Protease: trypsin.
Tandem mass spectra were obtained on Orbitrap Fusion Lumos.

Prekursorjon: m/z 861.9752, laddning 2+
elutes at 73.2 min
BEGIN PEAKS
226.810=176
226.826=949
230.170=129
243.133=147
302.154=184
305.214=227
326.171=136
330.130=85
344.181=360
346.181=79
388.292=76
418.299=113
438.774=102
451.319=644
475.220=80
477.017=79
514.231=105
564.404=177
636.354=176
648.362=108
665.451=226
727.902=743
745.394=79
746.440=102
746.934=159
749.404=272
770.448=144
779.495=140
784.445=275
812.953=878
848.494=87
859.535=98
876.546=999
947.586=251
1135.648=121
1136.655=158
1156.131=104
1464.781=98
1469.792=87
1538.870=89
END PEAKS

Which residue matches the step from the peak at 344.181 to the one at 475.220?
The distance between the peaks is 131.039, which fits the residue mass of methionine (M), 131.040.

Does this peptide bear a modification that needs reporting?
Yes, the peptide bears a TMTpro tag on K13.

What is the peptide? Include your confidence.
IETMLGMAPNTLK(+304.21)
ID confidence: confident, 99%

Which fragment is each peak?
243.133: b_2+, 302.154: internal-MLG, 305.214: intact tag, 326.171: b_3-H2O+, 344.181: b_3+, 346.181: internal-TML, 451.319: y_1+, 475.220: b_4+, 564.404: y_2+, 665.451: y_3+, 779.495: y_4+, 876.546: y_5+, 947.586: y_6+, 1135.648: y_8+, 1136.655: y_8+ iso1

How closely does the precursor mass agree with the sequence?
The mass error is -1.3 ppm, as the calculated m/z is 861.9763.

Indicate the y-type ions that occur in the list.
y1, y2, y3, y4, y5, y6 and y8.

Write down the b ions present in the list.
b2, b3 and b4.

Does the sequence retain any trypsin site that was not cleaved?
No missed cleavages.